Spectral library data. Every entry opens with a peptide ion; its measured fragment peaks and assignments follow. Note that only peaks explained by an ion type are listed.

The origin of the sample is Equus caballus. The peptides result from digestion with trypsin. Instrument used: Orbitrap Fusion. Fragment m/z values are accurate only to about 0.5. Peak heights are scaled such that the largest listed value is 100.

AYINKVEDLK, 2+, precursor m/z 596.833
260.2	15	y_2
375.1	5	y_3
479.9	12	y_8++
587.8	100	precursor-H2O++
590.2	12	b_5
603.4	4	y_5
713.5	7	y_6-H2O
714.5	10	y_6-NH3
731.5	13	y_6
732.3	4	y_6 M+1
801.4	4	b_7-NH3
818.5	14	b_7
819.5	4	b_7 M+1
845.5	8	y_7
933.5	32	b_8
934.5	11	b_8 M+1
958.5	4	y_8
1046.5	11	b_9
Est. probability: 99%

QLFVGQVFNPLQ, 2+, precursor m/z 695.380
339.2	14	y_3-H2O
357.2	70	y_3
389.2	19	b_3
471.2	73	y_4 or b_4-NH3
517.2	50	a_5
618.3	46	y_5
619.4	22	y_5 M+1
673.4	73	b_6
717.4	71	y_6
755.3	18	b_7-NH3
772.5	52	b_7
902.5	32	y_8
903.5	18	y_8 M+1
919.5	70	b_8
920.5	29	b_8 M+1
1001.5	18	y_9
1033.5	100	b_9
1034.5	44	b_9 M+1
1243.7	52	b_11
Est. probability: 98%